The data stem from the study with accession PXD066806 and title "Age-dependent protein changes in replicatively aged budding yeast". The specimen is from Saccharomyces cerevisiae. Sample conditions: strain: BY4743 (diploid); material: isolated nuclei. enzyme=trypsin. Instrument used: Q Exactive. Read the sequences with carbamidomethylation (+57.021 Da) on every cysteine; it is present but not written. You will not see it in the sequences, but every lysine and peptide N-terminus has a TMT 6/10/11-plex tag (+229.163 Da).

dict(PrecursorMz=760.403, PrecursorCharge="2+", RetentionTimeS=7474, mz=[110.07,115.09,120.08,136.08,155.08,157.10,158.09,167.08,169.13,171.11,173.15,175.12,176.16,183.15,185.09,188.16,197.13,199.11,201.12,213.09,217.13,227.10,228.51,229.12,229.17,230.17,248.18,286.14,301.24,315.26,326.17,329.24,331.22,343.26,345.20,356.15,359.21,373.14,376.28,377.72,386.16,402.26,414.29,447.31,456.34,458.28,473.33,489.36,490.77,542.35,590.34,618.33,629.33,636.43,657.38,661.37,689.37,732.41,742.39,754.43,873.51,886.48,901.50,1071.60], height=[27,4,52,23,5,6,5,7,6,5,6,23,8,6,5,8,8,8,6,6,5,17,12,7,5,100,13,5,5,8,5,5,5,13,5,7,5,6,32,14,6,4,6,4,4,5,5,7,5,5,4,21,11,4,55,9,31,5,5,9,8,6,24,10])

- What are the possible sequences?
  {"LAGADPFLGVEMA": "very high"}

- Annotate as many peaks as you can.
  343.26 [b1], 414.29 [b2], 542.35 [b4], 657.38 [b5], 754.43 [b6], 901.50 [b7], 1071.60 [b9], 315.26 [a1], 873.51 [a7], 286.14 [int. GVE], 120.08 [imm(F)], 230.17 [intact tag]

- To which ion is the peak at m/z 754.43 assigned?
  The ion b6 accounts for m/z 754.43: the first 6 residues (LAGADP), charge 1+.

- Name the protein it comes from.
  Carbamoyl phosphate synthase arginine-specific large chain (CPA2, P03965), residues 922 to 934.

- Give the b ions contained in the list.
  b1, b2, b4, b5, b6, b7 and b9.